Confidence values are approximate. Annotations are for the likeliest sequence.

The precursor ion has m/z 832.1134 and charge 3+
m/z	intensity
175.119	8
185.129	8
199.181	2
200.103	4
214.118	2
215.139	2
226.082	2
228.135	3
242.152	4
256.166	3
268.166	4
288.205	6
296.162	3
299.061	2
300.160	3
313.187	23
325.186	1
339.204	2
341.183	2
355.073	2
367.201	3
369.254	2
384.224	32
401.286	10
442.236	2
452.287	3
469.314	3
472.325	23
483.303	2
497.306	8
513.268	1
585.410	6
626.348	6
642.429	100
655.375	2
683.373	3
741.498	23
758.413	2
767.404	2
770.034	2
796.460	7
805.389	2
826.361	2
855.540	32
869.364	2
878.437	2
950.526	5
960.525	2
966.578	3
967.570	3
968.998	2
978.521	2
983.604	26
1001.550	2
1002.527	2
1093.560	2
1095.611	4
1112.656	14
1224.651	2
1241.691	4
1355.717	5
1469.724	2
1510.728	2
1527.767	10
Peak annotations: -
Candidates: not identified
Measured neutral mass: 2493.318 Da

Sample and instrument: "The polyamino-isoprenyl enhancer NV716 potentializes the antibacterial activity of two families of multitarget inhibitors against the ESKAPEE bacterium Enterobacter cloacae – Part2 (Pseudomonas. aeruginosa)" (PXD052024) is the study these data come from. Sample source (organism): Pseudomonas aeruginosa BWHPSA046. Recorded for this sample: strain: PAO1; material: total cell lysate; extract: streptavidin enrichment of desthiobiotin-clicked proteins. Peptides were generated by digestion with trypsin. Instrument = Q Exactive Plus. Fragment peaks have been charge-reduced to 1+ wherever their charge could be determined.